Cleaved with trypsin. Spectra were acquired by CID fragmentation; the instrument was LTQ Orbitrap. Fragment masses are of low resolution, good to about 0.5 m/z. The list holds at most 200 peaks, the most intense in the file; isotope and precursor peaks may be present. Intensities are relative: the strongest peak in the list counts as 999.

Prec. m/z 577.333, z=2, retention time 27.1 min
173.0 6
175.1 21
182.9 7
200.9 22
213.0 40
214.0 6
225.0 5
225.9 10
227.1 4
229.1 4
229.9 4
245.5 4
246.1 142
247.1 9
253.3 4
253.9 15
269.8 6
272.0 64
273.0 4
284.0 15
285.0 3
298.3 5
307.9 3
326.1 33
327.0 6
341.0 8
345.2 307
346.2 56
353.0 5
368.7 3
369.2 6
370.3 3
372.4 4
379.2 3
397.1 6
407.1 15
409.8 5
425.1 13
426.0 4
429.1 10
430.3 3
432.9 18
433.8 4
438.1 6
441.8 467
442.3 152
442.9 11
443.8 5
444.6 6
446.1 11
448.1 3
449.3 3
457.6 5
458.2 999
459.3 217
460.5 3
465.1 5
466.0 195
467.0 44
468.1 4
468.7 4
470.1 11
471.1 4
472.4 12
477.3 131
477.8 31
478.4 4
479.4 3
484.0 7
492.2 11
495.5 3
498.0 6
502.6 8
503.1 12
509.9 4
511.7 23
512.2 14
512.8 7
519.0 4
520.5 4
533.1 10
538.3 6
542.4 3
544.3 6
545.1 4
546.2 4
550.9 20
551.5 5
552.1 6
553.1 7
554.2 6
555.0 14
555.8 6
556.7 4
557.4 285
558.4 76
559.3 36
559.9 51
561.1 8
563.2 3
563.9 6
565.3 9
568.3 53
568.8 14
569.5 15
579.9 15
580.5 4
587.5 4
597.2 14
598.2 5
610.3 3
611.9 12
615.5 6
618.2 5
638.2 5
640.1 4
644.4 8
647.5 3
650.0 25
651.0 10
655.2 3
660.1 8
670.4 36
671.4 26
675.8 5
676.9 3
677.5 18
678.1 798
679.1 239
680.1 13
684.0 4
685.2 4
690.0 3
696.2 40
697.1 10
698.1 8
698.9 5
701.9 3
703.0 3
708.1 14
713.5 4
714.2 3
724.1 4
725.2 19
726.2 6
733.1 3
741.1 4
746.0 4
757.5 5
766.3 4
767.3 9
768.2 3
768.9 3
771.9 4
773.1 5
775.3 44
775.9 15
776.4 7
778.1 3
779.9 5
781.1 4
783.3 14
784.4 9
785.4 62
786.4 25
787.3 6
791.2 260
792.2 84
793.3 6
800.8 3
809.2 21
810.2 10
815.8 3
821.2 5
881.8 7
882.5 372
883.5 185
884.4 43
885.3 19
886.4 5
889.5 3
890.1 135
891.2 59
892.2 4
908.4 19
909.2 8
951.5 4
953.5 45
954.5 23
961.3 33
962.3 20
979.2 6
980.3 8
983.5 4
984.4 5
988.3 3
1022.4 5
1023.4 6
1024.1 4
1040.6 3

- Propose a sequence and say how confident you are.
  1. EAAPDLVIVAR	high, 99%

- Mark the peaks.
  458.2 = y4, 441.8 = y8(2+), 882.5 = y8, 345.2 = y3, 557.4 = y5, 791.2 = b8-H2O, 459.3 = y4 isotope, 466.0 = b5-H2O, 883.5 = y8 isotope, 246.1 = y2, 477.3 = y9(2+), 792.2 = b8-H2O isotope, 558.4 = y5 isotope, 272.0 = b3, 785.4 = y7, 568.3 = prec-H2O(2+), 953.5 = y9, 467.0 = b5-H2O isotope, 696.2 = b7, 670.4 = y6, 786.4 = y7 isotope, 954.5 = y9 isotope, 200.9 = b2, 175.1 = y1, 697.1 = b7 isotope